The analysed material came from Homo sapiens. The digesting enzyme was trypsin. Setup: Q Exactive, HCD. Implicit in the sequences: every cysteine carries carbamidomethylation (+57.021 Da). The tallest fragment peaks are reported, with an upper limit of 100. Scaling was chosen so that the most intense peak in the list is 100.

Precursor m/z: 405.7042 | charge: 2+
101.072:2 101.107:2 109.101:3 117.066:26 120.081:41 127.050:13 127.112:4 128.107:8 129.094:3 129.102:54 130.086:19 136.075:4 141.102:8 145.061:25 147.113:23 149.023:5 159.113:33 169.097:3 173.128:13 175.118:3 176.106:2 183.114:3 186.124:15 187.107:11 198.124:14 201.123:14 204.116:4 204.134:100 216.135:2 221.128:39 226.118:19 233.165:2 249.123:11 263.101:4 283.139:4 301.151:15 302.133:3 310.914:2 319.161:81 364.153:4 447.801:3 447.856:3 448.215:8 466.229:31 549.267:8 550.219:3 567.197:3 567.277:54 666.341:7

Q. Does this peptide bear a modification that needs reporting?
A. Yes, this peptide has deamidation on N6.

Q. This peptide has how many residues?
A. It has 8 residues.

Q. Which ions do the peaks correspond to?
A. 147.113 -> y1 | 204.134 -> y2 | 319.161 -> y3 | 466.229 -> y4 | 567.277 -> y5 | 666.341 -> y6 | 145.061 -> b2 | 129.102 -> y1-H2O | 130.086 -> y1-NH3 | 186.124 -> y2-H2O | 187.107 -> y2-NH3 | 301.151 -> y3-H2O | 302.133 -> y3-NH3 | 448.215 -> y4-H2O | 549.267 -> y5-H2O | 127.050 -> b2-H2O | 226.118 -> b3-H2O | 117.066 -> a2 | 216.135 -> a3 | 173.128 -> internal VT-CO | 183.114 -> internal VT-H2O | 201.123 -> internal VT | 221.128 -> internal TF-CO | 249.123 -> internal TF | 263.101 -> internal FN[+0.9840] | 101.107 -> K immonium | 120.081 -> F immonium

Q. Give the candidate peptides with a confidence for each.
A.
#1 GSVTFN[+0.9840]GK | 99%

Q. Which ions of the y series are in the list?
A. y1, y2, y3, y4, y5 and y6.